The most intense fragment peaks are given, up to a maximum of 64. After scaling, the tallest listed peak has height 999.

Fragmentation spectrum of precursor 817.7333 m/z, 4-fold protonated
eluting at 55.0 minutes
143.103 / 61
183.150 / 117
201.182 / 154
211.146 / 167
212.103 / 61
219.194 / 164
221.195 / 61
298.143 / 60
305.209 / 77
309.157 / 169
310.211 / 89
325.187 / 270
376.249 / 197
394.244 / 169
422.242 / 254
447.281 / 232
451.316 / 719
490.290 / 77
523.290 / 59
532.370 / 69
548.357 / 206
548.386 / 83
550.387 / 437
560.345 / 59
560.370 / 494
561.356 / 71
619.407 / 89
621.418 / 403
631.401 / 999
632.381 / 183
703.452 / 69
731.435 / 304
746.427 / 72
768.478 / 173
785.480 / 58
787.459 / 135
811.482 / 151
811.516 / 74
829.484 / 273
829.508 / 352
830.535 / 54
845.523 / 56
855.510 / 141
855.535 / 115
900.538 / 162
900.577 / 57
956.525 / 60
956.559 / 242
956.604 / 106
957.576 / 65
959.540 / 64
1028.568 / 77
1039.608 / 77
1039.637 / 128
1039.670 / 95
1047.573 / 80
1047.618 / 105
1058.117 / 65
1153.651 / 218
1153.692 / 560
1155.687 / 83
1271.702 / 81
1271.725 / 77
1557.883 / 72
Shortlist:
1) [+304.2054]-AALAPTPLNPPNLPLVLN[+0.9840]SITSFAVK[+304.2054] (70%)
2) [+304.2054]-AALAPTPLNPPNLPLVLNSITSFAVK[+304.2054] as its M+1 isotope (10%)
3) [+304.2054]-AALAPTPLNPPN[+0.9840]LPLVLNSITSFAVK[+304.2054] (10%)
Organism: Arachis hypogaea
Neutral mass: 3266.904 Da
Annotated peaks (best match):
y1	451.316
y2	550.387
y3	621.418
y4	768.478
y5	855.535
y6	956.559
y9	1271.725
y17(2+)	1058.117
b1	376.249
b2	447.281
b3	560.370
b4	631.401
b6	829.508
b8	1039.637
b9	1153.692
b13-17	1557.883
a3	532.370
internal NP	212.103
internal PLV	310.211
internal PLN	325.187
tag ion	305.209

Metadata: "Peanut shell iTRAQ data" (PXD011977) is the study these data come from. Material from Arachis hypogaea was analysed. The sample: run type: fraction series; material: shell; extract: high-pH reversed-phase peptide fraction; itraq channels: mixed treatment conditions. Protein digestion was performed with trypsin. What were the spectra measured on? TripleTOF 5600.